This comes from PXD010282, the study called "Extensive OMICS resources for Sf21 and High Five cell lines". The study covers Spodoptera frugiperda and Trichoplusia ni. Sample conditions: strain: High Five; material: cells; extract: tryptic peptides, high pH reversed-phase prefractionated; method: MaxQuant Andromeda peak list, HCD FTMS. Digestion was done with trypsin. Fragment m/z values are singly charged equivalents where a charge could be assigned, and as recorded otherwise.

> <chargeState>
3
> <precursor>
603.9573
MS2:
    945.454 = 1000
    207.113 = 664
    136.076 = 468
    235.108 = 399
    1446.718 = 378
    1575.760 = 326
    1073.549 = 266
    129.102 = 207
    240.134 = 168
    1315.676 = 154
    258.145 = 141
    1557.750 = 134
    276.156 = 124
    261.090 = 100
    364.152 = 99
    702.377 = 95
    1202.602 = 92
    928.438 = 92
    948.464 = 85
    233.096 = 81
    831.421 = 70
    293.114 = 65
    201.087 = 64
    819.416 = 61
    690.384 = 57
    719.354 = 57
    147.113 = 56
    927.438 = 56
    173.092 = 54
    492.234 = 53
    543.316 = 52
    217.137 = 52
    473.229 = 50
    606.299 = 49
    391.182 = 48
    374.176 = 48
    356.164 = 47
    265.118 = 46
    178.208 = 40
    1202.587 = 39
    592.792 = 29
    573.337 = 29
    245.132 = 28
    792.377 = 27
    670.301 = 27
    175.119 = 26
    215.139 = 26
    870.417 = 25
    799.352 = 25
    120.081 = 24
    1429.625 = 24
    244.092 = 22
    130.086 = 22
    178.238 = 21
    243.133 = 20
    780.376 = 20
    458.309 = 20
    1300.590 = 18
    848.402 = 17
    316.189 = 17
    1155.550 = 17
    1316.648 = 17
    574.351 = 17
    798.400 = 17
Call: AYEMLEKPENLTDEK (99%)
Modified residues: none
Formula: C78H124N18O29S
Theoretical neutral mass: 1808.8502 Da
Error: -0.1 ppm
Share of listed intensity explained: 80%
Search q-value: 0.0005
Measured neutral mass: 1808.850 Da
Matched peaks: 147.113: y1+ | 276.156: y2+ | 391.182: y3+ | 492.234: y4+ | 719.354: y6+ | 848.402: y7+ | 945.454: y8+ | 473.229: y8++ | 1073.549: y9+ | 1202.587: y10+ | 1315.676: y11+ | 1446.718: y12+ | 1575.760: y13+ | 235.108: b2+ | 364.152: b3+ | 129.102: y1-H2O+ | 130.086: y1-NH3+ | 258.145: y2-H2O+ | 927.438: y8-H2O+ | 592.792: y10-H2O++ | 1557.750: y13-H2O+ | 207.113: a2+ | 215.139: int(LT) | 217.137: int(ML-CO) | 233.096: int(EM-CO) | 243.133: int(LE) | 244.092: int(EN) | 245.132: int(ML) | 261.090: int(EM) | 265.118: int(YE-CO) | 293.114: int(YE) | 356.164: int(EML-H2O) | 374.176: int(EML) | 670.301: int(PENLTD) | 136.076: imm Y